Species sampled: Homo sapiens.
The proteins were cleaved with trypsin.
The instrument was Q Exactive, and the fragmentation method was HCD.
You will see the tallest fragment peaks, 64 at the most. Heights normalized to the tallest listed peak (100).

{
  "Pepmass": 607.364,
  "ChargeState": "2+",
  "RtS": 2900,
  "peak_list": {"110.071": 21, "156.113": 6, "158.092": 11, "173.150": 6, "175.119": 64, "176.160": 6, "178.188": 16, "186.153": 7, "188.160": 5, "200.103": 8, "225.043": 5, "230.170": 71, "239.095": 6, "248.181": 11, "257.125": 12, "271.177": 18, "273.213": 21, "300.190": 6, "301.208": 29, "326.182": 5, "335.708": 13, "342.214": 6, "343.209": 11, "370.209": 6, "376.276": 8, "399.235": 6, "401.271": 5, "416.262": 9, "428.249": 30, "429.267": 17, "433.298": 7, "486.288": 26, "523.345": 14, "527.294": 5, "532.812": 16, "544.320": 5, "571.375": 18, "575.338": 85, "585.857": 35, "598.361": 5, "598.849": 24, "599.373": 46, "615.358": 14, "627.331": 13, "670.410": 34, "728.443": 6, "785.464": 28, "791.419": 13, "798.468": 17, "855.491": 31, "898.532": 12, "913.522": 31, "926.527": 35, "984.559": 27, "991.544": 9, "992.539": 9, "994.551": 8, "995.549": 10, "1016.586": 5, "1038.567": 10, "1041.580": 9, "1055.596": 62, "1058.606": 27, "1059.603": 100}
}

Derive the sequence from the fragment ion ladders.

Converting the precursor at m/z 607.364 (2+) to neutral mass gives 1212.713 Da.

Starting from water plus a proton (19.018), the y series reads from the C-terminus:
y1 175.119: +156.101 = R
y? 416.262: +241.143 = possibly L/I + Q
y? 544.320: +128.058 = Q
y? 615.358: +71.038 = A
y? 728.443: +113.085 = L/I
y? 785.464: +57.021 = G
y? 913.522: +128.058 = Q
Mass difference, last y ion to MH+: 300.20 = A with the terminal +229.16

b series read N-terminus first; origin at a proton (1.007):
b1 301.208: +300.201 = A with the terminal +229.16
b2 429.267: +128.059 = Q
b3 486.288: +57.021 = G
b4 599.373: +113.085 = L/I
b5 670.410: +71.037 = A
b6 798.468: +128.058 = Q
b7 855.491: +57.023 = G
b8 926.527: +71.036 = A
MH+ less water exceeds the last b ion by 269.18, corresponding to possibly L/I + R

The complement of y 175.119 lies 113.08 from b 926.527: L/I

The matched peptide reads (+229.16)-AQGIAQGAIR and has a calculated mass of 1212.714 Da. Caveat: nothing in these steps tells L from I.

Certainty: firm
Peak assignments:
| m/z | ion |
|---|---|
| 158.092 | y1-NH3 |
| 175.119 | y1 |
| 230.170 | intact tag |
| 257.125 | AQG internal |
| 271.177 | y2-NH3 |
| 273.213 | a1 |
| 301.208 | b1 |
| 342.214 | y3-NH3 |
| 370.209 | QGIA internal |
| 399.235 | y4-NH3 |
| 401.271 | a2 |
| 416.262 | y4 |
| 429.267 | b2 |
| 486.288 | b3 |
| 527.294 | y5-NH3 |
| 544.320 | y5 |
| 571.375 | a4 |
| 598.361 | precursor-H2O(2+) |
| 598.849 | precursor-NH3(2+) |
| 599.373 | b4 |
| 615.358 | y6 |
| 670.410 | b5 |
| 728.443 | y7 |
| 785.464 | y8 |
| 798.468 | b6 |
| 855.491 | b7 |
| 898.532 | a8 |
| 913.522 | y9 |
| 926.527 | b8 |